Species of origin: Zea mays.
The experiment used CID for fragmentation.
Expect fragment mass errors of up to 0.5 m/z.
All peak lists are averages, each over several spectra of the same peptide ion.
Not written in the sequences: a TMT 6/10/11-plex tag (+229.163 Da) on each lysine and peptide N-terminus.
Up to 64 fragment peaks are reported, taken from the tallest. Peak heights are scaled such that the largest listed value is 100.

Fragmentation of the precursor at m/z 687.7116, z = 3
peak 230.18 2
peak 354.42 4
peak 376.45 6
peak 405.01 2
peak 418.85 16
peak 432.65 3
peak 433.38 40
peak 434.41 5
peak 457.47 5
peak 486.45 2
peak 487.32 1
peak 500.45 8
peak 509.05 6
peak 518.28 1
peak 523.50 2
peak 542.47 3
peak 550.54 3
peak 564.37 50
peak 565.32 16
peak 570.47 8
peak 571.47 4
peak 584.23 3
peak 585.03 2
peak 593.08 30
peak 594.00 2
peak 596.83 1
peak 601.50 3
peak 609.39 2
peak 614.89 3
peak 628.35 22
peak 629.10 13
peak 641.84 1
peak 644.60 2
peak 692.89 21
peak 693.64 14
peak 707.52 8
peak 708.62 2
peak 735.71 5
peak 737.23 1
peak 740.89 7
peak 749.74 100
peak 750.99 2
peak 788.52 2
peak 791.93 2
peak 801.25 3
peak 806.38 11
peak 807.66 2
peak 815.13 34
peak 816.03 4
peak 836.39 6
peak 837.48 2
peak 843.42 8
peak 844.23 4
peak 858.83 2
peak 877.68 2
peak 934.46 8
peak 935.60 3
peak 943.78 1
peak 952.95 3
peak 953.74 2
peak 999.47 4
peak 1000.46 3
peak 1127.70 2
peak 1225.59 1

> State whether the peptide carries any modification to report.
No.

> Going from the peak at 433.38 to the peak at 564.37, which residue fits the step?
gap=130.99; residue=methionine (M); residue mass=131.04

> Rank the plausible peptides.
- LNIHEYQGAELMGK, probability 99%

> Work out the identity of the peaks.
354.42 [b4^2]; 376.45 [y1]; 418.85 [b5^2]; 433.38 [y2]; 434.41 [y2 13C]; 457.47 [b2]; 500.45 [b6^2]; 542.47 [a3]; 564.37 [y3]; 565.32 [y3 13C]; 570.47 [b3]; 593.08 [b8^2]; 628.35 [b9^2]; 692.89 [b10^2]; 707.52 [b4]; 708.62 [b4 13C]; 749.74 [b11^2]; 788.52 [y5-H2O]; 806.38 [y5 or b12-H2O^2]; 815.13 [b12^2]; 836.39 [b5]; 837.48 [b5 13C]; 843.42 [b13^2]; 934.46 [y7]; 935.60 [y7 13C]; 999.47 [b6]; 1000.46 [b6 13C]; 1127.70 [b7]

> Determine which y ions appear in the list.
y1, y2, y3 and y7.

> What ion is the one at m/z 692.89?
Identity of m/z 692.89: b10^2 - the first 10 residues (LNIHEYQGAE), charge 2+.

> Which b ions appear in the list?
b2, b3, b4, b5, b6, b7, b8, b9, b10, b11, b12 and b13.